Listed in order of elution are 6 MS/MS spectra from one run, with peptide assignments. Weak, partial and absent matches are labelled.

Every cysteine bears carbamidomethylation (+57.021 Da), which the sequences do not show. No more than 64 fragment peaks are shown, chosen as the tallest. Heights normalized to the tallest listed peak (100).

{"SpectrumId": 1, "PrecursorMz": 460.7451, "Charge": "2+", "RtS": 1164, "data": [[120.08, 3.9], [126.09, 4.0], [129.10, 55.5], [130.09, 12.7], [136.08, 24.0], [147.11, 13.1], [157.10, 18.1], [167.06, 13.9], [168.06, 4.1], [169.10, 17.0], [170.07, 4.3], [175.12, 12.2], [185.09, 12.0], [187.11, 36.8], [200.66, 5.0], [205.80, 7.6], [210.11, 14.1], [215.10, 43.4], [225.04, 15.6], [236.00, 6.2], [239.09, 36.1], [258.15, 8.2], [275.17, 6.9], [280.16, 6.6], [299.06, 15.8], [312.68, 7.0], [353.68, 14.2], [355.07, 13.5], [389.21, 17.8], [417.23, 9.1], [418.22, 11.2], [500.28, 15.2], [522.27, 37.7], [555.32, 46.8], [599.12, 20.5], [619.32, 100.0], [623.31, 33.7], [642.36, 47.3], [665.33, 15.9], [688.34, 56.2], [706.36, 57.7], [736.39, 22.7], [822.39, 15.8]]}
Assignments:
- y1-H2O, 129.10
- y1-NH3, 130.09
- immonium Y, 136.08
- y1, 147.11
- a2, 157.10
- b2, 185.09
- y2-NH3, 258.15
- y2, 275.17
- b3-H2O, 280.16
- y3, 389.21
- y7²⁺, 417.23
- y5, 623.31
- y6, 736.39
Best candidate: SPLYANQK
ID confidence: 0.95
Cleavages seen: 6 of 7
Protein match: U5 small nuclear ribonucleoprotein component, putative (PF3D7_1003800, Q8IJZ9)
Residues: 487-494
Measured neutral mass: 919.476 Da
Order not fixed by the main ion series: Y4-A5

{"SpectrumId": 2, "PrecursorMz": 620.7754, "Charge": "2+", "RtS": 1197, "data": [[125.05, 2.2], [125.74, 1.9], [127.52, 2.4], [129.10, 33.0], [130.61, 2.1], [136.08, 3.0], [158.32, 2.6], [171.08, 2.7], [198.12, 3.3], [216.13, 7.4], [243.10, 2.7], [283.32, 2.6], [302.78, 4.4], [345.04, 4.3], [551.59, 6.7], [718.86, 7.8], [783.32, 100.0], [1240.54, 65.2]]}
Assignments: -
Best candidate: unknown
Measured neutral mass: 1239.536 Da

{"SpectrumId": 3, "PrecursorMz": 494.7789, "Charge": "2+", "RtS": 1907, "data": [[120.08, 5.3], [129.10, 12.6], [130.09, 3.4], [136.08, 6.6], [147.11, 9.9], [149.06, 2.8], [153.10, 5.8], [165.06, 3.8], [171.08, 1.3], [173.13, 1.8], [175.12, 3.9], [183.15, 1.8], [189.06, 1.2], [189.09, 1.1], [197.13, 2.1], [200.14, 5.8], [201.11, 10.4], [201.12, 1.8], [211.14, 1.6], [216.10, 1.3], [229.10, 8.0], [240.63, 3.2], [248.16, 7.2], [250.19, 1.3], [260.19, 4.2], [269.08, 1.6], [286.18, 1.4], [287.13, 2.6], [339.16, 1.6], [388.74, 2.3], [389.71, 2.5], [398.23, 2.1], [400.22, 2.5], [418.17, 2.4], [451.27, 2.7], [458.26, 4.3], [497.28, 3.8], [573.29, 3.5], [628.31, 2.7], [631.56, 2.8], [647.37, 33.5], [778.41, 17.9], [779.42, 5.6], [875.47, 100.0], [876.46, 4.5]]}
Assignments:
- y1-H2O, 129.10
- y1-NH3, 130.09
- y1, 147.11
- a2, 183.15
- int. PM-CO, 201.11
- b2, 211.14
- int. SQ, 216.10
- int. PM, 229.10
- y2, 248.16
- int. SQA, 287.13
- y7²⁺, 389.71
- int. SQAI, 400.22
- b6, 628.31
- y6, 647.37
- y7, 778.41
- y8, 875.47
Best candidate: IPMSQAITK
ID confidence: 0.95
Cleavages seen: 6 of 8
Protein match: Plastid histone-like protein HU (hu, C1KUR4)
Residues: 52-60
Measured neutral mass: 987.543 Da
Order not fixed by the main ion series: S4-A6

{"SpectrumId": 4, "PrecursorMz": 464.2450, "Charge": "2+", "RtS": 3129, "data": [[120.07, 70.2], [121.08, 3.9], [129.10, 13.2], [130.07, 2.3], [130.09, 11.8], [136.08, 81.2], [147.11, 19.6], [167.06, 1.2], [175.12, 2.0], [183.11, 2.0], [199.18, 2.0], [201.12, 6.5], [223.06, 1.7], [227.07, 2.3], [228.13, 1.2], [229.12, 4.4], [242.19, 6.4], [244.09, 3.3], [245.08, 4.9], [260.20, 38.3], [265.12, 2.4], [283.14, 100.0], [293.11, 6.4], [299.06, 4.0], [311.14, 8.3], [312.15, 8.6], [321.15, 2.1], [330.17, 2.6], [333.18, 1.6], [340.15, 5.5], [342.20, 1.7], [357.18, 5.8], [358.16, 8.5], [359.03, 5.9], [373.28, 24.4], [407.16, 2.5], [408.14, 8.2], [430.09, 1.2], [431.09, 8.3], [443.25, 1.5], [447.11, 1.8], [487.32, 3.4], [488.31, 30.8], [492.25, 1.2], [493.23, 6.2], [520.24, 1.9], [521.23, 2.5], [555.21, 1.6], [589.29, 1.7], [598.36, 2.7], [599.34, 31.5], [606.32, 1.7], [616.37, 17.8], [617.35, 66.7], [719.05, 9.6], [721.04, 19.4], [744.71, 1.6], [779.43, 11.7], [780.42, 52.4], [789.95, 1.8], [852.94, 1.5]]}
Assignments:
- y1-H2O, 129.10
- y1-NH3, 130.09
- immonium Y, 136.08
- y1, 147.11
- int. DE-H2O, 227.07
- y2-H2O, 242.19
- int. DE, 245.08
- y2, 260.20
- a2, 283.14
- b2, 311.14
- int. DEI-H2O, 340.15
- int. DEI, 358.16
- y3, 373.28
- int. YDE, 408.14
- b4, 555.21
- y5-H2O, 599.34
- y5, 617.35
- y6, 780.42
Best candidate: FYDEIIK
ID confidence: 0.70
Measured neutral mass: 926.475 Da

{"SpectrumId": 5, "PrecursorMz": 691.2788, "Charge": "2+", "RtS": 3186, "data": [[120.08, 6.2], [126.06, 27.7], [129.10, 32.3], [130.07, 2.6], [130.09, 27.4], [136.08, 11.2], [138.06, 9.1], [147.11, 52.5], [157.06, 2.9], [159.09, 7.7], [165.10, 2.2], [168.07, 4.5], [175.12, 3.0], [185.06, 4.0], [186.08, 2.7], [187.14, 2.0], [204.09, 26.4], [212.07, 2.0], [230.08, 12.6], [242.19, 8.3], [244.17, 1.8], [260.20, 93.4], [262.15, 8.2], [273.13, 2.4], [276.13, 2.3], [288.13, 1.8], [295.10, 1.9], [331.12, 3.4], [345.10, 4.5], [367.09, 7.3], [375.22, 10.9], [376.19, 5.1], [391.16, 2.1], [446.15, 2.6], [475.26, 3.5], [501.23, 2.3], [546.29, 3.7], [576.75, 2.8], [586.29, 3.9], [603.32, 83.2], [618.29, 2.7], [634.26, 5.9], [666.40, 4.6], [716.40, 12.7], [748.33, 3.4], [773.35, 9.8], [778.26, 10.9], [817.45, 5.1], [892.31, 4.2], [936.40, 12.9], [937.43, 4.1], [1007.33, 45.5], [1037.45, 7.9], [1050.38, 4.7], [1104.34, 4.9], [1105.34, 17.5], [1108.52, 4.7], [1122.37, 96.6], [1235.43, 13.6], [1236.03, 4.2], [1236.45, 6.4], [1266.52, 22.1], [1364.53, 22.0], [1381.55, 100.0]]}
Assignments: -
Best candidate: no peptide assigned
Measured neutral mass: 1380.543 Da

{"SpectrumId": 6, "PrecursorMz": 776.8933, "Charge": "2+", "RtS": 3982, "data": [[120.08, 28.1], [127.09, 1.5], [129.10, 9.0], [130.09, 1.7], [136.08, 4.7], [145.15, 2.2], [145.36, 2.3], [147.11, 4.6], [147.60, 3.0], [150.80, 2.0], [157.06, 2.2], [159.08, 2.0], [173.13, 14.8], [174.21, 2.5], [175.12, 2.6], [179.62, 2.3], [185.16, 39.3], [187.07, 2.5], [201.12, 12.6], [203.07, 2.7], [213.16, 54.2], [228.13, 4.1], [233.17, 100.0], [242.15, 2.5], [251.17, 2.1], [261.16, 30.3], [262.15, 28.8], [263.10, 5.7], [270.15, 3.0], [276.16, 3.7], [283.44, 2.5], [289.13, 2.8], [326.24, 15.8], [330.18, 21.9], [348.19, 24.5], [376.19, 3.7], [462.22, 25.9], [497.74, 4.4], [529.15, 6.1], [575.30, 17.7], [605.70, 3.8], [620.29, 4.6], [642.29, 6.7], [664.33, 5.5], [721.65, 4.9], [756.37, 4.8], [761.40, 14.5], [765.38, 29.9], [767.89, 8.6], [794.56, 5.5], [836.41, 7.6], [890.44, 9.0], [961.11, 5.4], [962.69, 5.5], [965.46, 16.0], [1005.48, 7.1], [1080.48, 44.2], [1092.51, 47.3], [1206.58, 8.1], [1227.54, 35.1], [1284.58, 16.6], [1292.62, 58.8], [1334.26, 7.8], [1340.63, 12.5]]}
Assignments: -
Best candidate: unidentified
Measured neutral mass: 1551.772 Da

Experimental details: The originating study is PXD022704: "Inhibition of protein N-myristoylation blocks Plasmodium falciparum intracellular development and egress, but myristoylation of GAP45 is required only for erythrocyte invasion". Species: Plasmodium falciparum 3D7. The study tests how inhibiting N-myristoyltransferase with IMP-1002 during schizogony affects protein myristoylation in synchronized blood-stage Plasmodium falciparum. Parasites were metabolically labelled with the myristic acid analogue YnMyr for 11 hours (34 to 45 hours post-invasion) in the presence of IMP-1002 or DMSO. Labelled proteins were click-tagged, enriched on neutravidin and quantified label-free, with 3 biological replicates each injected 3 times. Saponin-lysed parasites; YnMyr-labelled proteins clicked to AzTB biotin, neutravidin-enriched, reduced, alkylated, on-bead trypsin digested, StageTip desalted; nanoLC C18 50 cm, Q Exactive DDA HCD, label-free quantification. Protease used: trypsin. The instrument was Q Exactive.